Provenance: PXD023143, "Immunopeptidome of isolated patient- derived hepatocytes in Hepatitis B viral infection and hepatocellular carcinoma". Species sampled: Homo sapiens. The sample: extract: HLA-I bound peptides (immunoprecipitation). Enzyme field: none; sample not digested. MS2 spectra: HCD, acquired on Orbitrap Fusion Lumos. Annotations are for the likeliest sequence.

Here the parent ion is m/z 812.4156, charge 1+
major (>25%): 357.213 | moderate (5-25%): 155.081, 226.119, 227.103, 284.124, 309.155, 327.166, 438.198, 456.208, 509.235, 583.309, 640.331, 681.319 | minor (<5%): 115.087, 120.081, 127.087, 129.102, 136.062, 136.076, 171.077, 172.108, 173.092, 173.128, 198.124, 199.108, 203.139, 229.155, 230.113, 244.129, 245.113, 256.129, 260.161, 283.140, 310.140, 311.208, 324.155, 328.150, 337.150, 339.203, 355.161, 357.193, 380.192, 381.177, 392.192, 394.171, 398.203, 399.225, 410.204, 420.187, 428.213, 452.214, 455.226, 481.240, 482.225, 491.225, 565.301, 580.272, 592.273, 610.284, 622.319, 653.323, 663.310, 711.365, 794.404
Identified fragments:
m/z 127.087: internal GP-CO
m/z 155.081: internal GP
m/z 173.092: b2
m/z 199.108: internal PE-CO
m/z 203.139: y2
m/z 226.119: internal AGP
m/z 227.103: internal PE
m/z 230.113: b3
m/z 260.161: y3
m/z 284.124: internal GPE
m/z 309.155: b4-H2O
m/z 324.155: internal PEP
m/z 327.166: b4
m/z 339.203: y4-H2O
m/z 355.161: internal AGPE
m/z 357.213: y4
m/z 381.177: internal GPEP
m/z 428.213: a5
m/z 438.198: b5-H2O
m/z 452.214: internal PEPGA
m/z 456.208: b5
m/z 565.301: y6-H2O
m/z 583.309: y6
m/z 592.273: b7-H2O
m/z 610.284: b7
m/z 622.319: y7-H2O
m/z 640.331: y7
m/z 653.323: a8
m/z 663.310: b8-H2O
m/z 681.319: b8
m/z 711.365: y8
m/z 794.404: p-H2O
Shortlist:
1. TAGPEPGAL, probability 99%
Modified residues: none
Theoretical neutral mass: 811.4076 Da
Intensity explained: 77%
Protein: Transforming growth factor beta receptor type 3 (TGFBR3, Q03167)
Protein's organism: Homo sapiens
Precursor neutral mass: 811.408 Da